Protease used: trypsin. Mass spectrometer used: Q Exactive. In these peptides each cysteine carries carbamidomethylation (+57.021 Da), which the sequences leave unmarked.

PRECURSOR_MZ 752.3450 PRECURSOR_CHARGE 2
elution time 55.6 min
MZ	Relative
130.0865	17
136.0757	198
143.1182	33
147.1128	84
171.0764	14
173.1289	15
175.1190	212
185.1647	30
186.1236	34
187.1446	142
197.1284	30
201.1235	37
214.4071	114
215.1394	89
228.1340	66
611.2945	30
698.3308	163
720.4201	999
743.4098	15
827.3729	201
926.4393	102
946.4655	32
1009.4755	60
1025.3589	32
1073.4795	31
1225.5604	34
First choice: LTSEM[Oxidation]VESGMFTR - 99%
Formula: C62H102N16O23S2
Precursor error: +0.6 ppm
Matched intensity: 39%
Cleavages seen: 7 of 12
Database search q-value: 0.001
Stretches of unproven order: L1-T2, S3-E4, G9-T12
What each peak is:
175.1190  y_1
187.1446  a_2
197.1284  b_2-H2O
215.1394  b_2
611.2945  y_5
698.3308  y_6
827.3729  y_7
926.4393  y_8
1009.4755  y_9-CH4SO
1073.4795  y_9
1225.5604  y_11-CH4SO